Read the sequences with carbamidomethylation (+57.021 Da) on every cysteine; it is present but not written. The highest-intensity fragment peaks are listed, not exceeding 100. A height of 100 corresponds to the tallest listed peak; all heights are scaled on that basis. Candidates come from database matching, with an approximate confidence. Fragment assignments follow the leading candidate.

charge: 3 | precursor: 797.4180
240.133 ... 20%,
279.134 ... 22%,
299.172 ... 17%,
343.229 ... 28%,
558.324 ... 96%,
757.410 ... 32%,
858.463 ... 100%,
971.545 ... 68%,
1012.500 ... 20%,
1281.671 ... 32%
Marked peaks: 558.324: y5, 757.410: y7 +AQ, 858.463: y8 +T, 971.545: y9 +L, 1281.671: y12-NH3, 240.133: b3-H2O
Call: VSAFDAALMSVNNVLTAQPTNVK, 60% / something unlisted, 40%

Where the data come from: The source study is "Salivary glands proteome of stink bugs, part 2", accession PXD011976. This sample is of Nezara viridula origin. Recorded for this sample: material: salivary glands; sex and stage: mature female; extract: soluble protein extract, trypsin digest. Proteins were proteolysed with trypsin. Data acquired on Q Exactive Plus.